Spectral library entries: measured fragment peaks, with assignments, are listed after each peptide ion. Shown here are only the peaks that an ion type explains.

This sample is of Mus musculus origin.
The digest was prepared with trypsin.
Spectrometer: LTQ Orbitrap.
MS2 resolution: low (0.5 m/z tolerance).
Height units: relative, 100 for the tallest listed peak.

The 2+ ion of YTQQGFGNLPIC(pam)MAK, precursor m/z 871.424
• 733.37 <100> y6
• 1017.48 <50> y9
• 1221.58 <35> y11
• 1222.72 <30> y11 13C
• 523.18 <29> y4
• 734.32 <27> y6 13C
• 1018.61 <27> y9 13C
• 1009.50 <26> b9
• 992.46 <24> b9-NH3
• 846.38 <22> y7
• 725.24 <18> b6
• 960.39 <17> y8
• 1010.41 <17> b9 13C
• 739.47 <16> y13++
• 1164.53 <13> y10
• 1349.61 <11> y12
• 707.34 <11> b6-H2O
• 993.44 <10> b9-NH3 13C
• 789.96 <10> y14++
• 847.35 <8> y7 13C
• 862.53 <8> prec-H2O++
• 991.51 <8> b9-H2O
• 1219.69 <8> b11
• 1220.63 <7> b11 13C
• 764.34 <6> b7-H2O
• 896.49 <6> b8
• 349.09 <6> y3
• 780.97 <6> y14-H2O++
• 829.44 <6> y7-NH3
• 1332.53 <5> y12-NH3
Assignment confidence: 90%